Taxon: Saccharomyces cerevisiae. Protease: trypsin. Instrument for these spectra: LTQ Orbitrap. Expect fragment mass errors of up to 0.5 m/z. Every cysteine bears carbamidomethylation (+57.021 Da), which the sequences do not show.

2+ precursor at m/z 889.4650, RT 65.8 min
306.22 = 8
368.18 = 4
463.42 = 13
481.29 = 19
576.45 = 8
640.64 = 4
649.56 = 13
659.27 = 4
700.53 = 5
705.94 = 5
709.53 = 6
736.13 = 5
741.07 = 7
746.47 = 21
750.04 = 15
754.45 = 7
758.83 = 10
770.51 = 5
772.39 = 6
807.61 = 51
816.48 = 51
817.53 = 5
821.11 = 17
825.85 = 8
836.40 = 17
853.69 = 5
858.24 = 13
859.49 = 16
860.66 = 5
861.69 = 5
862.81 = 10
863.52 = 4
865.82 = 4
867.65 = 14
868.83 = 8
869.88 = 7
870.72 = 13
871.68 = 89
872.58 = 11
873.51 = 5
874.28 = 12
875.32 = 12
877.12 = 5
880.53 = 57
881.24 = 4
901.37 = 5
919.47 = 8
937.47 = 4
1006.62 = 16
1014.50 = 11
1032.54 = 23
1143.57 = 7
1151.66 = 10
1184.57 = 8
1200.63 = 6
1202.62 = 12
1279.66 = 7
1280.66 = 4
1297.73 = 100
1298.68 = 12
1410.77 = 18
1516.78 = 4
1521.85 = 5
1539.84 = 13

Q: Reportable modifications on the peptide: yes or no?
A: No, there is none to report.

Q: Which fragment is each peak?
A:
y5: 576.45
y7 +GL: 746.47
y8 +I: 859.49
y9 +F: 1006.62
y10 +H: 1143.57
y11 +G: 1200.63
y12 +P: 1297.73
y12++: 649.56
y13 +L: 1410.77
y13++: 705.94
y14 +E: 1539.84
y14++: 770.51
y15++ +T: 821.11
b3 +HTE: 368.18
b4 +L: 481.29
b7 +PGH: 772.39
b8 +F: 919.47
b9 +I: 1032.54
b11 +GL: 1202.62
b14 +NTV: 1516.78
b14++: 758.83
b15++ +D: 816.48
y12-H2O: 1279.66
y14-H2O: 1521.85
b7-H2O: 754.45
b8-H2O: 901.37
b9-H2O: 1014.50
b11-H2O: 1184.57
b15-H2O++: 807.61
precursor-H2O++: 880.53
y8 M+1: 860.66

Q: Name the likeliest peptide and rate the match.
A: HTELPGHFIGLNTVDK
Estimated probability: 99%
Alternative assignments: none found